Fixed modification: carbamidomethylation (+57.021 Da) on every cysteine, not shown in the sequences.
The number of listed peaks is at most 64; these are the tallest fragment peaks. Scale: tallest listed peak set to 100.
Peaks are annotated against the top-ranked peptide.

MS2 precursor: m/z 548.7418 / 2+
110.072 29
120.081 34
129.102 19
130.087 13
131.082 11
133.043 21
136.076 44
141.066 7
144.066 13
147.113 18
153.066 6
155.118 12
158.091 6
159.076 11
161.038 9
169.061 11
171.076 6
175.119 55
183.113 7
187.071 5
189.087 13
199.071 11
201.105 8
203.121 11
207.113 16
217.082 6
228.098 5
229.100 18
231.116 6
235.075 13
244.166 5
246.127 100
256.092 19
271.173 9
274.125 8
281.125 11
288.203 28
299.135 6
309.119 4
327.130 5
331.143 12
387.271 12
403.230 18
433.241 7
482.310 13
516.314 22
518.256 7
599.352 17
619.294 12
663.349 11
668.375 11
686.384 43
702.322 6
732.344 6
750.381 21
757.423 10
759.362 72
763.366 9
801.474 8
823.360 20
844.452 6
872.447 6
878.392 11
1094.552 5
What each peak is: 175.119 [y1 +R] | 403.230 [y3 +VE] | 518.256 [y4 +D] | 823.360 [y7 +GM(ox)T] | 274.125 [b2 +CL] | 331.143 [b3 +G] | 158.091 [y1-17] | 759.362 [y7-64] | 872.447 [y8-64] | 133.043 [a1] | 246.127 [a2]
Peptide candidates:
1. CLGM(ox)TDVER | 0.99
PTMs: oxidation on M4
Chemical formula: C42H73N13O17S2
Calculated mass: 1095.4689 Da
Precursor mass error: +0.2 ppm

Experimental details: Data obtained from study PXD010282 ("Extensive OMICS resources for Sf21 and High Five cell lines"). Species listed for the study: Spodoptera frugiperda and Trichoplusia ni. The sample: strain: Sf21; material: cells; extract: tryptic peptides, high pH reversed-phase prefractionated; method: MaxQuant Andromeda peak list, HCD FTMS. The digesting enzyme was trypsin. Charge deconvolution was applied to those fragments whose charge was readable.